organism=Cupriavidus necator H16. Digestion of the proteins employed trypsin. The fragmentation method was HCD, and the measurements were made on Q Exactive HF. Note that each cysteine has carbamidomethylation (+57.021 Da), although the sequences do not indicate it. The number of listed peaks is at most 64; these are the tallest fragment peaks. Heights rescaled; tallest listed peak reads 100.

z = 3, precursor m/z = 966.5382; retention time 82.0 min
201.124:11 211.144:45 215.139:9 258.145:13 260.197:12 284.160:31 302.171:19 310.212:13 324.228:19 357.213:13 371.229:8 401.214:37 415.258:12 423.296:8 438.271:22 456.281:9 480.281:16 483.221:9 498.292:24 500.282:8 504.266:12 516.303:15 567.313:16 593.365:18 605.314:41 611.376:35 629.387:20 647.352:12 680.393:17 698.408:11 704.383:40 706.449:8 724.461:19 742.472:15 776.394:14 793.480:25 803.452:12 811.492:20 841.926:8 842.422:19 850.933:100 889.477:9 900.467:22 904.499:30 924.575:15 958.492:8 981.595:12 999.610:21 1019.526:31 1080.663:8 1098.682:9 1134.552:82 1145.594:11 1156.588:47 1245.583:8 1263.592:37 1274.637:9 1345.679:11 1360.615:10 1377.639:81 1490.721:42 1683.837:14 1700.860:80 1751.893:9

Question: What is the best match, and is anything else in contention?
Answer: STLLTLLSLGVVPIINEN(+0.98)DTVVTDEIK
Certainty: 99%

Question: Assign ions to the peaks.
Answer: 201.12 -> LS internal, 211.14 -> PI internal, 215.14 -> TL internal, 258.15 -> SLG internal, 260.20 -> y(2), 284.16 -> b(3)-H2O, 302.17 -> b(3), 310.21 -> VPI internal, 324.23 -> PII internal, 357.21 -> SLGV internal, 371.23 -> y(3)-H2O, 415.26 -> b(4), 423.30 -> VPII internal, 438.27 -> PIIN internal, 498.29 -> b(5)-H2O, 504.27 -> y(4), 516.30 -> b(5), 567.31 -> PIINE internal, 605.31 -> y(5), 611.38 -> b(6)-H2O, 629.39 -> b(6), 704.38 -> y(6), 724.46 -> b(7)-H2O, 742.47 -> b(7), 803.45 -> y(7), 811.49 -> b(8)-H2O, 841.93 -> y(15)-H2O²⁺, 842.42 -> y(15)-NH3²⁺, 850.93 -> y(15)²⁺, 900.47 -> y(16)²⁺, 904.50 -> y(8), 924.58 -> b(9)-H2O, 981.60 -> b(10)-H2O, 999.61 -> b(10), 1019.53 -> y(9), 1080.66 -> b(11)-H2O, 1098.68 -> b(11), 1134.55 -> y(10), 1245.58 -> y(11)-H2O, 1263.59 -> y(11), 1360.62 -> y(12)-NH3, 1377.64 -> y(12), 1490.72 -> y(13), 1683.84 -> y(15)-NH3, 1700.86 -> y(15)

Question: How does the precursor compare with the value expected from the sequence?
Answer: Calc. m/z 966.5372, error +1.1 ppm.

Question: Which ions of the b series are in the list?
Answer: b3, b4, b5, b6, b7, b10 and b11.

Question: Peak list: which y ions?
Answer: y2, y4, y5, y6, y7, y8, y9, y10, y11, y12, y13, y15 and y16.

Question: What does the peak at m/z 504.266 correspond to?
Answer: For m/z 504.266, the assignment is y(4): the last 4 residues (DEIK), charge 1+.